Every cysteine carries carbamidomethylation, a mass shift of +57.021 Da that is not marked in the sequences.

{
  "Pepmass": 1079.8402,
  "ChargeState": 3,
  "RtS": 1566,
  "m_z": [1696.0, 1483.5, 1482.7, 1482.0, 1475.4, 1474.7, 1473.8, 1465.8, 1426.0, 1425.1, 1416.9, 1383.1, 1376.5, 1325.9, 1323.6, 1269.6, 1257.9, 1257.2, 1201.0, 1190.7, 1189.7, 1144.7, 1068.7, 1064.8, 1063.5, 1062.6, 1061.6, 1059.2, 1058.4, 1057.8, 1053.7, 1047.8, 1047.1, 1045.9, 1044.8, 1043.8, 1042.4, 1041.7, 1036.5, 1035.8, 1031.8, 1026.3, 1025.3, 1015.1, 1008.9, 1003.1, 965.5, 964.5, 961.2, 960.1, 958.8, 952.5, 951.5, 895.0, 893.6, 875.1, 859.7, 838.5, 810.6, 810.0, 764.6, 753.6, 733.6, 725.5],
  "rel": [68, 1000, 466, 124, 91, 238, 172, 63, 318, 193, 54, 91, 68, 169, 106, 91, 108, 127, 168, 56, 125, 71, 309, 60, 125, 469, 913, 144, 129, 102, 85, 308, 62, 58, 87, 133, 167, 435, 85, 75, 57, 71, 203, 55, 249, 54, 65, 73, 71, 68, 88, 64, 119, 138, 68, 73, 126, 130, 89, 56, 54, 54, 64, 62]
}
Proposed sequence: not identified

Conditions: Sample origin: Homo sapiens. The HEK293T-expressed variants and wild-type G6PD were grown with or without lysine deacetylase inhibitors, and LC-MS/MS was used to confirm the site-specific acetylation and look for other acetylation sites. Experimental condition: strain: HEK293T; material: Flag-immunopurified G6PD from cells; genotype: G6PD site-specific acetyl-lysine K403; extract: in-gel trypsin digest of G6PD band. Peptides were generated by digestion with trypsin. Fragmentation was carried out by CID, with LTQ Orbitrap as the instrument. Low-resolution MS/MS; allow 0.5 m/z on fragment masses.